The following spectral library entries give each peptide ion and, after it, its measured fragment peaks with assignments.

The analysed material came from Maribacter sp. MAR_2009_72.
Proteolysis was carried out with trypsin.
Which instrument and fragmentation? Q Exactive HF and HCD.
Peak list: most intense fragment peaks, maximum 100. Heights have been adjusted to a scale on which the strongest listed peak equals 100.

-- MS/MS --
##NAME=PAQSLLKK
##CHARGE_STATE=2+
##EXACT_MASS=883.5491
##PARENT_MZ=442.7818
# mz	INTENSITY	Ion
70.029	3
70.066	100	imm(P)
72.081	32
74.061	8
83.185	2
84.045	8	imm(Q-NH3)
84.075	4
84.081	94	imm(K-NH3)
86.097	35	imm(L/I)
87.056	3
88.040	4
101.071	11	imm(Q)
101.108	5	imm(K)
102.055	3
104.053	5
108.265	2
110.071	20
112.087	3
120.081	13
120.123	2
129.102	89	y1-H2O
130.086	24	y1-NH3
136.075	20
138.067	2
141.102	34	a2
143.117	3
147.113	30	y1
153.102	3
159.113	2
162.549	2
166.087	3
169.097	21	b2
171.113	2
175.118	7
195.088	2
197.164	2
201.124	5	SL internal
213.368	4
213.388	3
216.099	4	QS internal
216.134	2
223.107	3
227.102	4
229.136	2
234.146	4
242.186	8	LK internal
257.195	2	y2-H2O
275.208	11	y2
296.136	6
297.155	10	b3
304.104	3
311.170	3	QSL-H2O internal
329.182	3	QSL internal
350.224	4	y6-NH3(2+)
351.200	3
357.214	3
366.177	2	b4-H2O
384.188	4	b4
388.295	4	y3
393.725	11
394.254	5	y7(2+)
437.241	3
479.263	5	b5-H2O
485.767	5
497.262	3
525.319	3
588.405	10	y5
599.826	5
698.451	3	y6-H2O
699.443	2	y6-NH3
716.468	5	y6
787.505	6	y7
Assignment confidence: confident, 99%

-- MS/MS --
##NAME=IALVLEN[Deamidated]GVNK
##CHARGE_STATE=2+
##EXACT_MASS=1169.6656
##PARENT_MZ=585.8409
# mz	INTENSITY	Ion
84.045	6	imm(E-H2O)
84.081	20	imm(K-NH3)
86.097	100	imm(L/I)
87.056	6	imm(N)
101.071	9
102.055	5	imm(E)
104.053	11
110.072	9
112.087	4
115.087	3
116.071	3
120.081	29
129.102	32	y1-H2O
130.086	5	y1-NH3
131.118	4
136.076	19
146.344	7
146.359	3
147.113	10	y1
156.113	3
157.109	3
157.133	19	a2
158.092	8
159.092	4
173.129	5
175.119	64
185.129	38	b2
185.165	11
187.107	9
187.144	7
197.128	5
199.181	5
201.124	6
212.103	5
213.087	4
213.160	6
215.102	5
215.139	14
216.102	5
225.124	5
227.176	6
228.171	3
229.118	3
233.165	4
242.151	10
243.134	7
244.165	3
246.156	5
253.191	8
261.157	7	y2
271.177	26
272.175	4
284.197	5	ALV internal
288.136	10
288.204	6
298.213	38	b3
300.156	3
305.160	7
306.146	3
308.162	3
322.681	4
325.187	11
326.172	5
343.199	6	y3-NH3
344.183	6
353.184	3
359.120	3
369.288	3	a4
379.688	4
383.304	3
384.263	15
397.281	3	b4
411.298	3
417.247	9	y4
436.221	3
438.271	4
454.230	5
472.249	3
532.273	12	y5
542.272	4
567.400	4
568.384	18
603.284	4
604.289	5
643.306	3	y6-H2O
644.353	18
661.313	11	y6
673.368	3
674.372	4
750.355	5
751.355	12
758.367	9
774.401	15	y7
775.393	5
813.498	6
843.357	3
856.431	5	y8-NH3
864.443	4
873.465	9	y8
986.535	4
Assignment confidence: confident, 99%